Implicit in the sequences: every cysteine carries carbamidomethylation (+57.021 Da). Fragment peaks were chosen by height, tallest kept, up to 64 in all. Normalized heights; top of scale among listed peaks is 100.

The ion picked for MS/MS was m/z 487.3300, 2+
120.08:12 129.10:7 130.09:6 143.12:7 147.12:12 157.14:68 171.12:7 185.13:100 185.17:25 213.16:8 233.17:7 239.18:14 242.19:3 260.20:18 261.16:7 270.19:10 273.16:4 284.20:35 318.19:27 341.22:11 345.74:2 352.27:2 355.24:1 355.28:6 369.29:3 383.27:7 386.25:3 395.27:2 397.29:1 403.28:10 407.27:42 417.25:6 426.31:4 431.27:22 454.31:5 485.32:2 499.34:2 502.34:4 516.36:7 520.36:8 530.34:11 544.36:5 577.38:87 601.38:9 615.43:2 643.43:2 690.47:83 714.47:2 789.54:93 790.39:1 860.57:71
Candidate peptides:
1) IAVIGIFLK (more likely than not, 80%)
2) LAVLGIFLK (less likely, 15%)
The sequence fits with Ile and with Leu.
Observed mass: 972.645 Da
Identified fragments (best match): 147.12 = y1 +K, 260.20 = y2 +L, 407.27 = y3 +F, 520.36 = y4 +I, 577.38 = y5 +G, 690.47 = y6 +I, 345.74 = y6++, 789.54 = y7 +V, 395.27 = y7++, 860.57 = y8 +A, 185.13 = b2 +IA, 284.20 = b3 +V, 397.29 = b4 +I, 454.31 = b5 +G, 714.47 = b7 +IF, 129.10 = y1-H2O, 130.09 = y1-NH3, 242.19 = y2-H2O, 502.34 = y4-H2O, 157.14 = a2, 369.29 = a4, 426.31 = a5, 143.12 = int. AV-CO, 171.12 = int. AV, 185.17 = int. VI-CO, 213.16 = int. VI, 233.17 = int. IF-CO, 261.16 = int. IF, 270.19 = int. VIG, 318.19 = int. GIF, 341.22 = int. AVIG, 383.27 = int. VIGI, 431.27 = int. IGIF, 120.08 = imm F

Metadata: Sample organism: Homo sapiens. Ion dissociation was performed by HCD.